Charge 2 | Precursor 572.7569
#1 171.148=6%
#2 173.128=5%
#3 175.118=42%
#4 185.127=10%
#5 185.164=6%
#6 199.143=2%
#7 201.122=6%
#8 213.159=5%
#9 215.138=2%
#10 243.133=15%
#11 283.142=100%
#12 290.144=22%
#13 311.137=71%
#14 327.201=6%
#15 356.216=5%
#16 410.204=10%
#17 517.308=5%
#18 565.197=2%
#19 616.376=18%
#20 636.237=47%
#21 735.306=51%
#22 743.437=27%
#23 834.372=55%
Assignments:
y1+ +R 175.118
y2+ +N(deam) 290.144
y4+ +C(cam)D 565.197
y5+ +A 636.237
y6+ +V 735.306
y7+ +V 834.372
b2+ +FY 311.137
b3+ +V 410.204
a2+ 283.142
int(VV-CO) 171.148
int(VV) 199.143
Best hit: FYVVAC(cam)DN(deam)R (high, 99%)
Modifications: carbamidomethylation on C6 and deamidation on N8 | Theoretical neutral mass: 1143.5019 Da | Share of listed intensity explained: 79% | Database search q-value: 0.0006

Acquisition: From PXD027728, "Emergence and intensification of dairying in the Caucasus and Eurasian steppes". The sample material stems from Homo sapiens. Sample details: material: dental calculus. enzyme=trypsin. MS/MS acquired on Q Exactive.